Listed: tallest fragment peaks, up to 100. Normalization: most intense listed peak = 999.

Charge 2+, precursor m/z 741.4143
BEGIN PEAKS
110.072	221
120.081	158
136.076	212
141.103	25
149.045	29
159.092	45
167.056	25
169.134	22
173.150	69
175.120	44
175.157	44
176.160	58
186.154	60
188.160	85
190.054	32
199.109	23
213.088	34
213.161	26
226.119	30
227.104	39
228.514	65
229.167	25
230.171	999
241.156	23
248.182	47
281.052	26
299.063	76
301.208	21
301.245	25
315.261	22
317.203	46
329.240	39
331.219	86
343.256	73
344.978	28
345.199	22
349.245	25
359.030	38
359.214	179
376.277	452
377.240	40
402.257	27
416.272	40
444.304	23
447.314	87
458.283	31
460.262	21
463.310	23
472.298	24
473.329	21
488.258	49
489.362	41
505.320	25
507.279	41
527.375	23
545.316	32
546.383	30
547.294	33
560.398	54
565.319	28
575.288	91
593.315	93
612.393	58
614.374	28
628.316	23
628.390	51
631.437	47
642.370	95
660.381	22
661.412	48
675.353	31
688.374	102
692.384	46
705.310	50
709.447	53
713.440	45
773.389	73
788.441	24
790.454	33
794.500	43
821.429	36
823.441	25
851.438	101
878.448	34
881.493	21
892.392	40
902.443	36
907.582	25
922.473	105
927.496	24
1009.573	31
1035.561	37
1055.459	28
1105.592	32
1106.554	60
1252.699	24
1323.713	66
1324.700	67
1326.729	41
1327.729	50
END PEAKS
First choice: [+229.1629]-FSEVEGLDK[+229.1629]
ID confidence: secure, 99%
Other contenders: -
Modified residues: a TMT 6/10/11-plex tag on the N-terminus and a TMT 6/10/11-plex tag on K9
Calculated monoisotopic mass: 1480.8179 Da
Precursor error: -2.6 ppm
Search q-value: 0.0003
Species: Saccharomyces cerevisiae
Stretches of unproven order: S2-E3, L7-D8
Explained peaks: 120.081: imm. F | 230.171: cleaved tag | 349.245: a1 | 376.277: y1 | 377.240: b1 | 565.319: a3 | 593.315: b3 | 661.412: y4 | 692.384: b4 | 790.454: y5 | 821.429: b5 | 878.448: b6 | 1105.592: y8 | 1106.554: b8

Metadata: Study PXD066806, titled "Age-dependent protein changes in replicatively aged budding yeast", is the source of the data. Source species: Saccharomyces cerevisiae. Sample conditions: strain: BY4743 (diploid); material: isolated nuclei. Proteins were cut into peptides with trypsin. Instrument: Q Exactive.